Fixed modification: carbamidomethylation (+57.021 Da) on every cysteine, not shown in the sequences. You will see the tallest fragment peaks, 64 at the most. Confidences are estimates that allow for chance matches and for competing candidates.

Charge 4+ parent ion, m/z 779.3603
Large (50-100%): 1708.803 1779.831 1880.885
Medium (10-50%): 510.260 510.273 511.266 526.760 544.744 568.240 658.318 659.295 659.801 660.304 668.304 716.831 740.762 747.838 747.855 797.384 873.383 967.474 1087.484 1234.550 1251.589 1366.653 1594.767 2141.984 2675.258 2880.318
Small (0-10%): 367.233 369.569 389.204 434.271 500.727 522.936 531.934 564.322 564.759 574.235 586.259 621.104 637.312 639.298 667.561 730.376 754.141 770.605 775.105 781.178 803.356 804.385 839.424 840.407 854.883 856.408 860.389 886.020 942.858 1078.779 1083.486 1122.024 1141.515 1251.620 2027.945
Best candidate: SFWVHSEVDFTADVQDFHSQLEPHEK
Confidence in the match: confident, 99%
Formula: C141H196N36O45
Precursor error: -1.1 ppm
Matched intensity: 53%
Bond coverage: 13 of 25
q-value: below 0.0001
Source protein: ribonucleoside-diphosphate reductase (D1631_06780, A0A3M7LAS4)
Residues: 28-53
Species: Chryseobacterium nematophagum
Explained peaks: y4 = 510.273, y13^3 = 531.934, y5 = 639.298, b11-H2O^2 = 659.295, b11-H2O^2+i = 659.801, b11-H2O^2+2i = 660.304, b11^2 = 668.304, y12^2 = 747.855, prec-NH3^4 = 775.105, y13^2 = 797.384, b7 = 873.383, y8 = 967.474, b9 = 1087.484, b10 = 1234.550, y10 = 1251.620, y11 = 1366.653, y14 = 1708.803, y15 = 1779.831, y16 = 1880.885, y17 = 2027.945, y24 = 2880.318

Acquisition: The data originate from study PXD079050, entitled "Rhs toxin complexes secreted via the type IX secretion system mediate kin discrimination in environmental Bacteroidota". Sample origin: Chryseobacterium nematophagum. The sample: material: culture supernatant (secreted proteins); time: overnight culture; extract: TCA precipitation. Digested with trypsin. Note that the instrument was timsTOF HT.